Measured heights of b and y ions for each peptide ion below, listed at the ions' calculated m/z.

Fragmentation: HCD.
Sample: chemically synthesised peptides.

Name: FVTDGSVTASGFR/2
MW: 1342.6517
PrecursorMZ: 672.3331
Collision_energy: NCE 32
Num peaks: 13
175.119 19 y1
247.144 38 b2
348.192 6 b3
379.209 6 y3
466.241 10 y4
537.278 14 y5
638.326 54 y6
737.394 22 y7
824.426 17 y8
881.448 48 y9
996.474 38 y10
1097.522 100 y11
1196.591 4 y12

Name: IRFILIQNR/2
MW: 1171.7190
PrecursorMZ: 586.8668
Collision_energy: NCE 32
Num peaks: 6
175.119 100 y1
270.192 16 b2
530.325 14 y8++
756.513 30 b6
903.541 57 y7
998.615 20 b8

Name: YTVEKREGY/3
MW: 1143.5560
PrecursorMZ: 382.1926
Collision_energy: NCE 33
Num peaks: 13
182.081 13 y1
239.103 4 y2
265.118 3 b2
326.674 5 y5++
368.145 1 y3
391.196 13 y6++
440.730 27 y7++
482.248 4 b8++
491.254 19 y8++
524.246 17 y4
652.341 53 y5
781.384 100 y6
880.452 5 y7

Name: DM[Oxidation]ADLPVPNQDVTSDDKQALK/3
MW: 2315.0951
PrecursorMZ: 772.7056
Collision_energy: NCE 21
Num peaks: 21
147.113 1 y1
263.070 12 b2
334.107 5 b3
449.134 18 b4
503.264 1 y9++
562.218 22 b5
587.388 1 y5
610.312 1 y11++
659.271 1 b6
731.363 1 y13++
758.339 4 b7
779.889 29 y14++
829.423 3 y15++
877.950 100 y16++
904.473 1 y8
934.492 14 y17++
992.005 11 y18++
1005.521 1 y9
1027.524 17 y19++
1104.589 1 y10
1558.771 1 y14

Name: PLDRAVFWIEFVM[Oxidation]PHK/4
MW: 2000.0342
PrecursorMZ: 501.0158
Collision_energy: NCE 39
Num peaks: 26
147.113 19 y1
191.116 6 y3++
211.144 6 b2
241.640 3 b4++
277.158 7 b5++
284.172 43 y2
314.168 3 y5++
326.692 13 b6++
381.224 74 y3
387.702 2 y6++
400.227 16 b7++
482.272 5 b4
493.266 35 b8++
528.260 15 y4
549.808 5 b9++
553.309 11 b5
614.330 3 b10++
627.328 18 y5
652.378 42 b6
774.397 15 y6
799.446 100 b7
903.439 10 y7
985.525 49 b8
1016.523 3 y8
1098.609 8 b9
1227.652 9 b10

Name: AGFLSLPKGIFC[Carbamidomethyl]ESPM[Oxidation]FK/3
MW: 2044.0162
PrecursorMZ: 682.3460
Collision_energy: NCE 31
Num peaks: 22
129.066 2 b2
147.113 7 y1
276.134 58 b3
294.181 10 y2
389.218 5 b4
441.217 2 y3
457.691 2 y7++
476.250 5 b5
538.269 21 y4
625.301 19 y5
680.325 8 y11++
728.852 100 y12++
754.344 15 y6
785.394 17 y13++
828.910 46 y14++
871.504 2 b9
885.452 24 y15++
914.375 16 y7
984.588 9 b10
1061.443 17 y8
1231.549 14 y10
1456.696 2 y12

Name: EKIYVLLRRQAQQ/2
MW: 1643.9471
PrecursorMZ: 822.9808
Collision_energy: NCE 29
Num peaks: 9
147.076 29 y1
258.145 17 b2
371.229 38 b3
586.369 21 b9++
630.332 23 y5
650.398 16 b10++
685.917 31 b11++
749.946 100 b12++
758.460 64 y12++

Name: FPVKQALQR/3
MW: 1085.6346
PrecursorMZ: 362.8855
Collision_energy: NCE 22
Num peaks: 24
152.092 1 y2++
175.119 2 y1
208.634 1 y3++
244.153 1 y4++
245.128 3 b2
300.679 1 b5++
303.178 9 y2
308.182 4 y5++
336.197 1 b6++
344.197 1 b3
372.230 14 y6++
392.739 1 b7++
416.262 6 y3
421.764 24 y7++
456.769 1 b8++
470.290 100 y8++
472.292 1 b4
487.299 8 y4
600.350 1 b5
615.357 9 y5
671.388 1 b6
743.452 6 y6
784.472 1 b7
842.521 1 y7

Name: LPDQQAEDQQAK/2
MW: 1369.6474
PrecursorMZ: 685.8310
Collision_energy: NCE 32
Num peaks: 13
147.113 33 y1
218.150 13 y2
454.230 12 b4
474.267 17 y4
523.249 14 y9++
589.294 16 y5
629.289 100 y11++
718.337 23 y6
789.374 45 y7
897.395 13 b8
917.432 14 y8
1160.518 27 y10
1257.571 14 y11

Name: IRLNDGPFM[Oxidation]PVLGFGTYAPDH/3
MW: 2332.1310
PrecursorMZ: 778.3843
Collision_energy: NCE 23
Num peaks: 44
156.077 9 y1
270.192 3 b2
271.104 2 y2
335.188 2 b6++
352.156 1 y6++
368.156 49 y3
383.277 1 b3
383.714 10 b7++
439.194 21 y4
454.201 3 y8++
457.248 21 b8++
497.319 3 b4
530.766 69 b9++
539.254 7 y10++
579.292 8 b10++
602.257 14 y5
612.346 15 b5
628.826 49 b11++
637.314 47 y12++
669.368 15 b6
685.368 21 b12++
703.305 12 y6
710.832 7 y13++
713.879 13 b13++
760.326 42 y7
787.413 7 b14++
815.924 3 b15++
861.403 1 y16++
866.448 2 b16++
907.394 20 y8
913.489 39 b8
918.917 1 y17++
947.980 2 b17++
964.416 100 y9
983.498 1 b18++
1060.524 90 b9
1077.500 64 y10
1089.538 1 b20++
1176.568 4 y11
1256.646 13 b11
1273.621 51 y12
1369.730 3 b12
1420.657 1 y13
1426.751 3 b13